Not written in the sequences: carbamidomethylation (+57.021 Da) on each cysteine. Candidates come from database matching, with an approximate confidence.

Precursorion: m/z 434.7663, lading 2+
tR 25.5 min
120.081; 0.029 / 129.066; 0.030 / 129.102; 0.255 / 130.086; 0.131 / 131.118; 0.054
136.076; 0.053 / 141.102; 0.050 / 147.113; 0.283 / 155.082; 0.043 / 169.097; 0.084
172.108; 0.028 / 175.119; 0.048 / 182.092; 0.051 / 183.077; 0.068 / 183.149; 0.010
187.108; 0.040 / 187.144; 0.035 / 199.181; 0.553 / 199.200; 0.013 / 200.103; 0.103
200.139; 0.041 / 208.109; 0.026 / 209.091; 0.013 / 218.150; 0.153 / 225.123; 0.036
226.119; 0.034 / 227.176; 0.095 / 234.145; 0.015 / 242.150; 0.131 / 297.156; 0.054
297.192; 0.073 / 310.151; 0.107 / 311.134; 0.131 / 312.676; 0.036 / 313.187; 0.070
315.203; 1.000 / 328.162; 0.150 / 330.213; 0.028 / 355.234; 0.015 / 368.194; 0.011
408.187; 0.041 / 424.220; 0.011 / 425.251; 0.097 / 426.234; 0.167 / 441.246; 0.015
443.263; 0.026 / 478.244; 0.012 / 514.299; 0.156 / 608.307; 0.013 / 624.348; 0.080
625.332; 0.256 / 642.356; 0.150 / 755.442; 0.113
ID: ILQAQPAK
Match probability: 99%
Alternative assignments: none
Modifications: none | Molecular formula: C39H69N11O11 | Monoisotopic mass: 867.5178 Da | Precursor error: +0.3 ppm | Intensity explained: 81% | Source protein: Surface antigen, putative (TDE_2735, Q73J41) | Location: 183-190 | Organism: Treponema denticola | Precursor neutral mass: 867.518 Da | Order not fixed by the main ion series: none
Labelled peaks:
| m/z | ion |
|---|---|
| 129.102 | y_1-H2O |
| 130.086 | y_1-NH3 |
| 141.102 | internal-PA-CO |
| 147.113 | y_1 |
| 169.097 | internal-PA |
| 172.108 | internal-QA-CO |
| 199.181 | a_2 |
| 200.103 | internal-QA |
| 200.139 | y_2-H2O |
| 218.150 | y_2 |
| 226.119 | internal-QP |
| 227.176 | b_2 |
| 242.150 | internal-LQ |
| 297.156 | internal-AQP |
| 297.192 | y_3-H2O |
| 313.187 | internal-LQA |
| 315.203 | y_3 |
| 328.162 | internal-QAQ |
| 355.234 | b_3 |
| 368.194 | internal-AQPA |
| 425.251 | y_4-H2O |
| 426.234 | y_4-NH3 |
| 441.246 | internal-LQAQ |
| 443.263 | y_4 |
| 514.299 | y_5 |
| 625.332 | y_6-NH3 |
| 642.356 | y_6 |
| 755.442 | y_7 |

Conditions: The sample originates from Treponema denticola ATCC 35405. Experimental condition: strain: ATCC 35405. Digestion protease: trypsin. How were the spectra acquired? On Q Exactive, using HCD.